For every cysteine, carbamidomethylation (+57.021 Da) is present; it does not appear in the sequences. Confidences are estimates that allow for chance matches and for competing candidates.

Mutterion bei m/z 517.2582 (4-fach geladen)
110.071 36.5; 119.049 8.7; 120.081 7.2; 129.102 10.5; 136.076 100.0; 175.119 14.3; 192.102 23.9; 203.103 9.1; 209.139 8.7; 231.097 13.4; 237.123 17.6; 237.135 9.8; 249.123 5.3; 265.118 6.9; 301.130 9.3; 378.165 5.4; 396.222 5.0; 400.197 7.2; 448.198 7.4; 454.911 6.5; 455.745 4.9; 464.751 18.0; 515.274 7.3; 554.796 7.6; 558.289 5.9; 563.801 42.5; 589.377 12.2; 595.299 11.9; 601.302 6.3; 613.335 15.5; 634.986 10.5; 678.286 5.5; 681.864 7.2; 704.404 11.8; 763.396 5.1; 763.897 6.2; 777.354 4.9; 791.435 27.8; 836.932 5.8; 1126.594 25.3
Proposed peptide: YTEFYHVPTHSDASKKR (prob. 0.99)
Formula: C93H136N26O28 | Matched intensity: 87% | Protein: PDZ and LIM domain protein 5 (PDLIM5, Q96HC4) | Protein's organism: Homo sapiens | Neutral mass: 2065.004 Da | Stretches of unproven order: A13-K16
Assignments: y1 = 175.119, y5 = 589.377, y6 = 704.404, y7 = 791.435, y7 2+ = 396.222, y8 2+ = 464.751, y9 2+ = 515.274, y10 = 1126.594, y10 2+ = 563.801, y11 2+ = 613.335, y12 2+ = 681.864, y12 3+ = 454.911, y13 2+ = 763.396, y14 2+ = 836.932, y14 3+ = 558.289, y15 3+ = 601.302, y16 3+ = 634.986, b2 = 265.118, y8-H2O 2+ = 455.745, y10-H2O 2+ = 554.796, a2 = 237.123, int. TE-CO = 203.103, int. HV-CO = 209.139, int. TE = 231.097, int. HV = 237.135, int. YH = 301.130, int. TEF = 378.165, int. YHV = 400.197, int. FYH = 448.198, imm. H = 110.071, imm. F = 120.081, imm. Y = 136.076, y13 2+ M+1 = 763.897

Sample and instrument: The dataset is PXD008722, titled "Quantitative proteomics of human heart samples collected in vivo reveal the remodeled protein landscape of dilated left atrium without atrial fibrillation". Organism: Homo sapiens. Sample conditions: material: right atrium biopsy; clinical group: mitral valve regurgitation; fraction: 8. Protease for the digest: trypsin. Setup: Q Exactive, HCD.